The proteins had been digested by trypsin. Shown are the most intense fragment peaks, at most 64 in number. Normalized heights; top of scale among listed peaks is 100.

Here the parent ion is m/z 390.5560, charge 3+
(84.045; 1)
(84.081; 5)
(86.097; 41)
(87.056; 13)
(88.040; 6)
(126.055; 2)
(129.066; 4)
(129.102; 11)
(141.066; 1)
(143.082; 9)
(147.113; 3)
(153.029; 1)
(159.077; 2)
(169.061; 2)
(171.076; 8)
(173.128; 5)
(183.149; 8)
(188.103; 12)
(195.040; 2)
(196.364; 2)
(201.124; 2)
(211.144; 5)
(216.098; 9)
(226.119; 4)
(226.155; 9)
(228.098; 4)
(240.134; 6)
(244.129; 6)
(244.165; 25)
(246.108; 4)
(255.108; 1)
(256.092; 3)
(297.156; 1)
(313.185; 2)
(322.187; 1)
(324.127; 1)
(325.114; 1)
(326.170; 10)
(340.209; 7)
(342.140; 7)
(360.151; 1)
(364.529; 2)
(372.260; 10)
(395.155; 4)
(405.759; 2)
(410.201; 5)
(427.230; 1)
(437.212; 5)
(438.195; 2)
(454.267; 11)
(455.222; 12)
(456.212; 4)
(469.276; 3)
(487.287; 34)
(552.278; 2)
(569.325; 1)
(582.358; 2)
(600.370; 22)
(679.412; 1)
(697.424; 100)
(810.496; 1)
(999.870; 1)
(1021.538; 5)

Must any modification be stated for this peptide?
No, none to report.

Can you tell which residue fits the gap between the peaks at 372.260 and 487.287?
The distance between the peaks is 115.027, which fits the residue mass of aspartate (D), 115.027.

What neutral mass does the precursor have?
Neutral mass: 1168.646 Da; formula: (m/z − 1.00728) × 3.

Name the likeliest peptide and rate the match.
NTGSLPLDKPK
Conf.: very strong

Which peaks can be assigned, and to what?
y6 = 697.424; L/I immonium = 86.097; y4 = 487.287; y2 = 244.165; y5 = 600.370; a1 = 87.056; a2 = 188.103; b5-H2O = 455.222; int. PLDK = 454.267; y1-H2O = 129.102; y3 = 372.260; int. PLD = 326.170; b2 = 216.098; y2-H2O = 226.155; int. LP-CO = 183.149; b4-H2O = 342.140; y6-H2O^2 = 340.209; int. DK = 244.129; D immonium = 88.040; K-NH3 immonium = 84.081; int. SL-CO = 173.128; int. LP = 211.144; int. TGS-H2O = 228.098; b5-NH3 = 456.212; int. TGS = 246.108; y4-H2O = 469.276; y1 = 147.113; b3-NH3 = 256.092; int. TG = 159.077; y5-H2O = 582.358; y7^2 = 405.759; int. SL = 201.124; b6-H2O = 552.278; b4 = 360.151; y6-H2O = 679.412; b3-H2O = 255.108; int. TG-H2O = 141.066

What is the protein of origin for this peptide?
Beta-glucosidase cel3A (SMACR_04515, A0A8S8ZR20), residues 419 to 429.